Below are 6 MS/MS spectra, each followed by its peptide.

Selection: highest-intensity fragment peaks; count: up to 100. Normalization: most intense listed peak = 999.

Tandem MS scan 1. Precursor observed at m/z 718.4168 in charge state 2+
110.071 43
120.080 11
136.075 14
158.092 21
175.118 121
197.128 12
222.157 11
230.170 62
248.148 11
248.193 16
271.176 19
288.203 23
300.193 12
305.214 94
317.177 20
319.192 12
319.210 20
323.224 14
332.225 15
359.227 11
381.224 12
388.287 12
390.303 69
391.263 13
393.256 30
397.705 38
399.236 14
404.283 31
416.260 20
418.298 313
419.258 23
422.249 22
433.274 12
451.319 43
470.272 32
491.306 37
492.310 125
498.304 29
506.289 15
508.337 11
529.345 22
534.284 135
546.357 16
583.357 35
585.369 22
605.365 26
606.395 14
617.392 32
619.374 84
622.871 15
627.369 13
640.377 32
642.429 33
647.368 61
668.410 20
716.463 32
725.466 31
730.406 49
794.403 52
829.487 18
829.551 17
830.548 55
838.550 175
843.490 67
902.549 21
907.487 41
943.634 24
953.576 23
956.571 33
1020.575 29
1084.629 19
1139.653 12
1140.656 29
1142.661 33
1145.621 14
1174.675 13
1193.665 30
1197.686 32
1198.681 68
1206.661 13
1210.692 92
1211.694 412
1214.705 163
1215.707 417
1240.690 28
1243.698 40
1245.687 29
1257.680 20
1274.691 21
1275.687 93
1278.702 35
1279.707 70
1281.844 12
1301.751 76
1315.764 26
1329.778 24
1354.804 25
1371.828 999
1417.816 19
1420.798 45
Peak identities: 175.118 [y1 +R], 288.203 [y2 +L], 416.260 [y3 +Q], 529.345 [y4 +L], 642.429 [y5 +L], 902.549 [y7 +IM(+15.99)], 419.258 [b1 +(+304.21)-N], 534.284 [b2 +D], 647.368 [b3 +I], 794.403 [b4 +M(+15.99)], 907.487 [b5 +L], 1020.575 [b6 +L], 158.092 [y1-NH3], 271.176 [y2-NH3], 399.236 [y3-NH3], 725.466 [y6-CH4SO], 838.550 [y7-CH4SO], 953.576 [y8-CH4SO], 730.406 [b4-CH4SO], 843.490 [b5-CH4SO], 956.571 [b6-CH4SO], 1084.629 [b7-CH4SO], 1243.698 [b8-H2O], 391.263 [a1], 506.289 [a2], 619.374 [a3], 305.214 [whole tag]
Interpretation: (+304.21)-NDIM(+15.99)LLQLR
ID confidence: high
Modifications: a TMTpro tag on the N-terminus and oxidation on M4
Molecular formula: C56[13C]7H111N15[15N]2O18S
Calculated monoisotopic mass: 1434.8189 Da
Cleavages seen: 8 of 8
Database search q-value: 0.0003
Protein: Cathepsin G (Ctsg, P28293)
Taxon: Mus musculus

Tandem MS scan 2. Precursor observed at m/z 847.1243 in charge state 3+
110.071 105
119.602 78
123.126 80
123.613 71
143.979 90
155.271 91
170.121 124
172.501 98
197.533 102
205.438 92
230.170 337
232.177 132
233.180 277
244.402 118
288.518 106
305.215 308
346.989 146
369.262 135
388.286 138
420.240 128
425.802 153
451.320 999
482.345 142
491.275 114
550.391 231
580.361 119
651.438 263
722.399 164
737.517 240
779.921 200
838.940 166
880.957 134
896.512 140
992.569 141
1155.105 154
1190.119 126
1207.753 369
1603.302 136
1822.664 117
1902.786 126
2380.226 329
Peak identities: 451.320 [y1 +K[+304.2071]], 550.391 [y2 +V], 651.438 [y3 +T], 737.517 [b1 +[+304.2071]-K[+304.2071]], 369.262 [b1^2], 425.802 [b2^2 +I], 482.345 [b3^2 +I], 1207.753 [b5 +ED], 722.399 [b7^2 +C[+45.9877]S], 305.215 [whole tag]
Interpretation: [+304.2071]-K[+304.2071]IIEDC[+45.9877]SNSDETVK[+304.2071]
ID confidence: high
Protein: Ubiquitin carboxyl-terminal hydrolase 9X (Usp9x, P70398)
Taxon: Mus musculus

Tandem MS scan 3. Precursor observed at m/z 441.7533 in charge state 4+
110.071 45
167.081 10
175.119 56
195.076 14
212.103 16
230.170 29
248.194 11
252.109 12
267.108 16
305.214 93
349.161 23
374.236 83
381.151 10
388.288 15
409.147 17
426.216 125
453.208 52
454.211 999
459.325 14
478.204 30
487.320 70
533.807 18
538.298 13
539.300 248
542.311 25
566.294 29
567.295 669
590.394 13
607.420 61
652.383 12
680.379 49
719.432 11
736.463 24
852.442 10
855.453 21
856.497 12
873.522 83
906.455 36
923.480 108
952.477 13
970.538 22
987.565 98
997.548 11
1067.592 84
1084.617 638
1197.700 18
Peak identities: 175.119 [y1 +R], 607.420 [y2 +K[+304.2071]], 736.463 [y3 +E], 873.522 [y4 +H], 987.565 [y5 +N], 1084.617 [y6 +P], 1197.700 [y7 +I], 454.211 [b1 +[+304.2071]-C[+45.9877]], 567.295 [b2 +I], 680.379 [b3 +I], 590.394 [y2-NH3], 719.432 [y3-NH3], 856.497 [y4-NH3], 970.538 [y5-NH3], 1067.592 [y6-NH3], 533.807 [y6-H2O^2], 426.216 [a1], 539.300 [a2], 652.383 [a3], 212.103 [PN internal], 252.109 [NH internal], 267.108 [HE internal], 349.161 [PNH internal], 381.151 [NHE internal], 478.204 [PNHE internal], 110.071 [imm H], 305.214 [whole tag]
Interpretation: [+304.2071]-C[+45.9877]IIPNHEK[+304.2071]R
ID confidence: high

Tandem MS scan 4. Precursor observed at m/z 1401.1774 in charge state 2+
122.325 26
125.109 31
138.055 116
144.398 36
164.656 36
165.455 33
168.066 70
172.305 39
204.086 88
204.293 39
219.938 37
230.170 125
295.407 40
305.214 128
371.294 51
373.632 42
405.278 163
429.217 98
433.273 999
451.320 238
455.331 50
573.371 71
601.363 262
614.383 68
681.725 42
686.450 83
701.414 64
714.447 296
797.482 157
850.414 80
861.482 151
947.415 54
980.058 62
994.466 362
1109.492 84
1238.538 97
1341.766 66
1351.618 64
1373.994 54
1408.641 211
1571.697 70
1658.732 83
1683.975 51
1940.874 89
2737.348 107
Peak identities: 451.320 [y1 +K[+304.2071]], 614.383 [y2 +Y], 701.414 [y3 +S], 850.414 [y4 +C[+45.9877]], 994.466 [y6 +GS], 1109.492 [y7 +D], 1238.538 [y8 +E], 1351.618 [y9 +L], 1408.641 [y10 +G], 1571.697 [y11 +Y], 1658.732 [y12 +S], 1940.874 [y15 +PGQ], 433.273 [b1 +[+304.2071]-Q], 601.363 [b3 +PA], 714.447 [b4 +I], 861.482 [b5 +M[+15.9949]], 797.482 [b5-CH4SO], 405.278 [a1], 573.371 [a3], 686.450 [a4], 429.217 [PAIM[+15.9949] internal], 305.214 [whole tag]
Interpretation: [+304.2071]-QPAIM[+15.9949]PGQSYGLEDGSC[+45.9877]SYK[+304.2071]
ID confidence: high
Protein: Heterogeneous nuclear ribonucleoprotein L (Hnrnpl, Q8R081)
Taxon: Mus musculus

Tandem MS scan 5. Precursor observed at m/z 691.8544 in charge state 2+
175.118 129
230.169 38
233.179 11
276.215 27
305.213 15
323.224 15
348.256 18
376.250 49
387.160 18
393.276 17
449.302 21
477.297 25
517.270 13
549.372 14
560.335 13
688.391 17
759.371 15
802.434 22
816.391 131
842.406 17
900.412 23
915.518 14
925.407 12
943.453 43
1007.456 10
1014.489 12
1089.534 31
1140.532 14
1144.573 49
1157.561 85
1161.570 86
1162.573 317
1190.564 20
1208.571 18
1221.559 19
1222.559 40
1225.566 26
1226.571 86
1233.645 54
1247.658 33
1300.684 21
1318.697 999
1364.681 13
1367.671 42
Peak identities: 175.118 [y1 +R], 517.270 [y4 +LND], 759.371 [y6 +QN], 1007.456 [y8 +TM(+15.99)], 376.250 [b1 +(+304.21)-A], 477.297 [b2 +T], 387.160 [y3-NH3], 842.406 [y7-CH4SO], 943.453 [y8-CH4SO], 560.335 [b3-CH4SO], 688.391 [b4-CH4SO], 802.434 [b5-CH4SO], 915.518 [b6-CH4SO], 1190.564 [b8-H2O], 348.256 [a1], 449.302 [a2], 305.213 [whole tag]
Interpretation: (+304.21)-ATM(+15.99)QNLNDR
ID confidence: high
Modifications: a TMTpro tag on the N-terminus and oxidation on M3
Molecular formula: C49[13C]7H96N16[15N]2O20S
Calculated monoisotopic mass: 1381.6945 Da
Cleavages seen: 5 of 8
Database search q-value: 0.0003

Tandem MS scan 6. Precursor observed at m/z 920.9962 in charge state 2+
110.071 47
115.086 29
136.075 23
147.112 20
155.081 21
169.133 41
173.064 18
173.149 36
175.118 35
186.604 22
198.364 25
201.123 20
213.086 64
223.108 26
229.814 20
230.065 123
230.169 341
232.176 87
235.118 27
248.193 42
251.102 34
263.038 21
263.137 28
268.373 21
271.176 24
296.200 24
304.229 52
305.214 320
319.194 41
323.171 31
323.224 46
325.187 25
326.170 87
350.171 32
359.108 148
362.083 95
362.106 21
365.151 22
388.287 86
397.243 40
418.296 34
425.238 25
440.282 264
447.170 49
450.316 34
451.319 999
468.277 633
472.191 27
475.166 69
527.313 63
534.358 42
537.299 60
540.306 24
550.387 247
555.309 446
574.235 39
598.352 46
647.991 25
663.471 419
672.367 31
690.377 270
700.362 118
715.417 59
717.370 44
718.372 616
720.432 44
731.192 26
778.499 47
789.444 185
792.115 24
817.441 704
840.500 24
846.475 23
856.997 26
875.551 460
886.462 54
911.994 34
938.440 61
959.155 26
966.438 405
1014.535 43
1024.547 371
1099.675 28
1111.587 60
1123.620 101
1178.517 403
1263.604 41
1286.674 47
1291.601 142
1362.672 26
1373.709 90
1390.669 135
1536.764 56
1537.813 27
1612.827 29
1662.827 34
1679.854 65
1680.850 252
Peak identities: 451.319 [y1 +K[+304.2071]], 550.387 [y2 +V], 663.471 [y3 +L], 778.499 [y4 +D], 875.551 [y5 +P], 1024.547 [y6 +C[+45.9877]], 1123.620 [y7 +V], 1286.674 [y8 +Y], 1373.709 [y9 +S], 468.277 [b1 +[+304.2071]-Y], 555.309 [b2 +S], 718.372 [b3 +Y], 817.441 [b4 +V], 966.438 [b5 +C[+45.9877]], 1178.517 [b7 +PD], 1291.601 [b8 +L], 1390.669 [b9 +V], 537.299 [b2-H2O], 700.362 [b3-H2O], 440.282 [a1], 527.313 [a2], 690.377 [a3], 789.444 [a4], 938.440 [a5], 1263.604 [a8], 1362.672 [a9], 911.994 [precursor-H2O^2], 213.086 [PD internal], 223.108 [SY-CO internal], 251.102 [SY internal], 263.137 [YV internal], 326.170 [PDL internal], 350.171 [SYV internal], 362.083 [C[+45.9877]PD internal], 425.238 [PDLV internal], 475.166 [C[+45.9877]PDL internal], 136.075 [imm Y], 305.214 [whole tag]
Interpretation: [+304.2071]-YSYVC[+45.9877]PDLVK[+304.2071]
ID confidence: high
Protein: Actin-related protein 3 (Actr3, Q99JY9)
Taxon: Mus musculus

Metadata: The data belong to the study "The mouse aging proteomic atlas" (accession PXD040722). Taxonomy: Mus musculus. The digesting enzyme was trypsin. The mass spectrometer used for acquisition was Orbitrap Fusion Lumos.